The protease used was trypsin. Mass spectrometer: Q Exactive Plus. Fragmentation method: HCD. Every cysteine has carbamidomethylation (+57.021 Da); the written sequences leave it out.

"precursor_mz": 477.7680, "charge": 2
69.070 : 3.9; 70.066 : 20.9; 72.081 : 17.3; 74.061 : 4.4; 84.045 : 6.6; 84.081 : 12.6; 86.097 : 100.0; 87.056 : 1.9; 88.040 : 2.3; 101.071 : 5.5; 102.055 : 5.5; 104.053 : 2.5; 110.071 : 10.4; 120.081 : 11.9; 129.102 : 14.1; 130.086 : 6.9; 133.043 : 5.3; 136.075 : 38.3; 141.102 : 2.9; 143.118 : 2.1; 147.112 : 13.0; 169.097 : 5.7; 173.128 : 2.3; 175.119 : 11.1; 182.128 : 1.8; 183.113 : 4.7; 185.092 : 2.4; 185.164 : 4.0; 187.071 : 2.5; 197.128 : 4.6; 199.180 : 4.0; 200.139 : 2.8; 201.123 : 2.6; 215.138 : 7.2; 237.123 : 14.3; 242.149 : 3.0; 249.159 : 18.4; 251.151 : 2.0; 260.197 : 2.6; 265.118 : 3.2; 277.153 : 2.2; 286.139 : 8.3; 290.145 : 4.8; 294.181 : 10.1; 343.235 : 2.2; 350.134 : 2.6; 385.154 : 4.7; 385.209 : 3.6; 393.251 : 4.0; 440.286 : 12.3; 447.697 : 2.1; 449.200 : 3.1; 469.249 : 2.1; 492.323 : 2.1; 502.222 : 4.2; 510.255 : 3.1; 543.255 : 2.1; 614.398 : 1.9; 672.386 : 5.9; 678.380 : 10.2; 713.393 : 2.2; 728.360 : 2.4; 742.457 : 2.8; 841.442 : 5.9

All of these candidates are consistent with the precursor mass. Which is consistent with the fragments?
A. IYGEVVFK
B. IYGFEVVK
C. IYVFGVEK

IYGEVVFK, option A. Per candidate, the matched b and y ions number 7 for A, 4 for B and 4 for C.

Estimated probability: 99%
Ion assignments:
72.081 → imm. V
84.045 → imm. E-H2O
84.081 → imm. K-NH3
86.097 → imm. L/I
102.055 → imm. E
120.081 → imm. F
129.102 → y1-H2O+
130.086 → y1-NH3+
136.075 → imm. Y
147.112 → y1+
187.071 → internal-GE
249.159 → a2+
277.153 → b2+
286.139 → internal-GEV
294.181 → y2+
350.134 → internal-YGE
385.209 → internal-GEVV
393.251 → y3+
449.200 → internal-YGEV
469.249 → parent-NH3++
492.323 → y4+
678.380 → y6+
841.442 → y7+